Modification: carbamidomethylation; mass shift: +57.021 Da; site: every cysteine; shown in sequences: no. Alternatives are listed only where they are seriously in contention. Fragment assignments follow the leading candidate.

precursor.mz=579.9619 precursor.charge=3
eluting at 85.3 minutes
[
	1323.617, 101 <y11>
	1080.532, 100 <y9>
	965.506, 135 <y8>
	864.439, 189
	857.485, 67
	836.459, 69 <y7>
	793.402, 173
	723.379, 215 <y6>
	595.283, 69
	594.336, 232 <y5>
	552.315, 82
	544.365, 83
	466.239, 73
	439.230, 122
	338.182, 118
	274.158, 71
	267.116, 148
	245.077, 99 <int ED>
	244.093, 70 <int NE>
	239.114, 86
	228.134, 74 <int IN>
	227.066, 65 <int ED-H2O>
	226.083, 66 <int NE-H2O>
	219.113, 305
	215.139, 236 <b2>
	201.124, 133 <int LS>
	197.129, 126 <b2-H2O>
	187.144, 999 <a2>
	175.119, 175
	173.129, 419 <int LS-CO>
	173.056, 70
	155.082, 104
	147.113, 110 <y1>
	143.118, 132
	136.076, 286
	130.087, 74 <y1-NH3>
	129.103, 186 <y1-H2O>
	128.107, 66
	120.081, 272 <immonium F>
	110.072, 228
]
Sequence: TLSINEDEIEGSFRK (prob. 0.99)
PTMs: none; Formula: C74H120N20O28; Monoisotopic mass: 1736.8581 Da; Mass error: +3.3 ppm; Explained intensity: 59%; Cleavages seen: 8 of 14; Protein: Liprin-beta-2 (Ppfibp2, O35711); Location: 326-340; Precursor neutral mass: 1736.864 Da; Residues whose order the peaks leave open: T1-L2, S3-I4, N5-E6, G11-R14

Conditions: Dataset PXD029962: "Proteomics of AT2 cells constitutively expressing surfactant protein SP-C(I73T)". Organism: Mus musculus. Experimental condition: strain: C57BL/6J; material: isolated lung alveolar type 2 cells; genotype: wild type (WT/CreERT). Protease: trypsin. The measurements used Q Exactive HF as the mass spectrometer and HCD for fragmentation.